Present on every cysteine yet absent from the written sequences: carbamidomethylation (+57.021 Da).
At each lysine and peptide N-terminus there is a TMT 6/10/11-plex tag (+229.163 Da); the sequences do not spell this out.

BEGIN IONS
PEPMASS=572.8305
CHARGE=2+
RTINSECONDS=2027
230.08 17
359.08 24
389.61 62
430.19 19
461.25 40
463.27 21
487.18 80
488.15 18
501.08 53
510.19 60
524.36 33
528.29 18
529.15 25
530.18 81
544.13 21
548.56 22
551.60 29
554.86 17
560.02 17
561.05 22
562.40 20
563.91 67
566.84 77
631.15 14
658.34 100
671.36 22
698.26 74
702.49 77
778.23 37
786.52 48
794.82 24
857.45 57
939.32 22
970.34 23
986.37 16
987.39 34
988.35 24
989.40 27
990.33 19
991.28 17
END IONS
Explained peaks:
- 658.34: y5+
- 487.18: b3+
- 563.91: prec-H2O++
- 857.45: b6+
- 786.52: y7+
- 529.15: y4+
- 359.08: b1+
- 970.34: b7+
- 488.15: b3+ 13C
Putative IDs: {"EGAELQLR": "35%", "EQEVAALR": "20%", "EAVEAQIR": "20%", "EGLEQALR": "5%", "anything else": "20%"}
Precursor neutral mass: 1143.646 Da

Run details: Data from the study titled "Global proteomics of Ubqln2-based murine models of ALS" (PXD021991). Species in the dataset: Homo sapiens and Mus musculus. Experimental condition: material: hippocampus; tmt channels: Ubqln2 knockout and wild type littermates mixed; method: TMT10-plex SPS-MS3, Orbitrap Fusion; fraction: 6. The digesting enzyme was trypsin. Fragmentation | CID. Fragment m/z values are accurate only to about 0.5.